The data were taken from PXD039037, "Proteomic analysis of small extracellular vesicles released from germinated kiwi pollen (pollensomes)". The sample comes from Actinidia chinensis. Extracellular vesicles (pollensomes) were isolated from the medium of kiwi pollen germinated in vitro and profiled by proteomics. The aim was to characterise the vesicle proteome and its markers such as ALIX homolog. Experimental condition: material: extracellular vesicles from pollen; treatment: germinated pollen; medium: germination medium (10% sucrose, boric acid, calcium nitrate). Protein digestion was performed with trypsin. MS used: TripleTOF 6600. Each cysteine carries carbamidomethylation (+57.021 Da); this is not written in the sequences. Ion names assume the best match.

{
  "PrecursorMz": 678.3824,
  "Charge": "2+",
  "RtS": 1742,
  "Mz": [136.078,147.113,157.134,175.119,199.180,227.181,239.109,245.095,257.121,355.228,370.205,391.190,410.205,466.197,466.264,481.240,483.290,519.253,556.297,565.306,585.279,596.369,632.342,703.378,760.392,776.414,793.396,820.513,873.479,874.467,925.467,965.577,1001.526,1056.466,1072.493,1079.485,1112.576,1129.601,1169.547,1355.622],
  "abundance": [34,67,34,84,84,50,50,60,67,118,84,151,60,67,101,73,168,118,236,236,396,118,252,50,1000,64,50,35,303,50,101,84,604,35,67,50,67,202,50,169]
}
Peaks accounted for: y1 +R at 175.119 | y3 +SE at 391.190 | y4 +Q at 519.253 | y5 +L at 632.342 | y6 +A at 703.378 | y7 +G at 760.392 | y8 +L at 873.479 | y9 +Q at 1001.526 | y10 +Q at 1129.601 | y10++ at 565.306 | b3 +ILQ at 355.228 | b4 +Q at 483.290 | b5 +L at 596.369 | b9 at 965.577 | y10-NH3 at 1112.576 | y10-H2O++ at 556.297 | b4-NH3 at 466.264 | a2 at 199.180
Sequences that fit:
1. ILQQLGALQSER [0.99]
Modifications: none | Elemental formula: C58H102N18O19 | Calculated monoisotopic mass: 1354.7569 Da | Mass error: -4.9 ppm | Share of listed intensity explained: 70% | Bonds covered: 9 of 11 | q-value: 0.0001 | Observed mass: 1354.750 Da | Stretches of unproven order: S10-E11